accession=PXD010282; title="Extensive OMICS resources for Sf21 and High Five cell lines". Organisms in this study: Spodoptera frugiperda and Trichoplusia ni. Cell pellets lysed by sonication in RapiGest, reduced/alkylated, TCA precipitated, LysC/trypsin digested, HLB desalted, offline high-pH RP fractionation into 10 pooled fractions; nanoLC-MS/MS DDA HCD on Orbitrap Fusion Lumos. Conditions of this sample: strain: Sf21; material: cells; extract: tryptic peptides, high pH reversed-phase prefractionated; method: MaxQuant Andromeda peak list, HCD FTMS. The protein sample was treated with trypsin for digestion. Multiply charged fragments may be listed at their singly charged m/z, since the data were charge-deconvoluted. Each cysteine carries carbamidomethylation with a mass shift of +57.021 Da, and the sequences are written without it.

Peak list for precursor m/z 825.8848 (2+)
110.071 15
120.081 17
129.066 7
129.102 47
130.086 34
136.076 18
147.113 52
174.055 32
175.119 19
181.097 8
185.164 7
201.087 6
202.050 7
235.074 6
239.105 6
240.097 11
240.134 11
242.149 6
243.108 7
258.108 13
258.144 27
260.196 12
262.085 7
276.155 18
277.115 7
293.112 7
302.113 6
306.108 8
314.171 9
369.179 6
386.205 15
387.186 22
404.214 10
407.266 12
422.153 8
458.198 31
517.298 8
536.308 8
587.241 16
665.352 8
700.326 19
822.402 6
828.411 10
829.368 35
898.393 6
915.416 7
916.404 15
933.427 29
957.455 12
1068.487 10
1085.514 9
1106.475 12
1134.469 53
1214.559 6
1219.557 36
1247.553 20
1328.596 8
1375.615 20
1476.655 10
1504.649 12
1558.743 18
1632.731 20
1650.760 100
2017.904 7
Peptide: RDADELESW(+31.99)IQEK - 90%
Molecular formula: C69H107N19O28 | Intensity explained: 65% | Neutral mass: 1649.755 Da
Fragment ions: 129.102 [y1-H2O], 130.086 [y1-NH3], 147.113 [y1], 240.097 [QE-H2O internal], 242.149 [IQ internal], 258.108 [QE internal], 258.144 [y2-H2O], 276.155 [y2], 306.108 [SW(+31.99) internal], 386.205 [y3-H2O], 387.186 [y3-NH3], 404.214 [y3], 458.198 [b4], 517.298 [y4], 587.241 [b5], 700.326 [b6], 822.402 [y6], 829.368 [b7], 898.393 [b8-H2O], 916.404 [b8], 933.427 [y7-H2O], 1106.475 [a9], 1134.469 [b9], 1219.557 [a10], 1247.553 [b10], 1375.615 [b11], 1476.655 [y12-H2O], 1504.649 [b12], 1650.760 [precursor]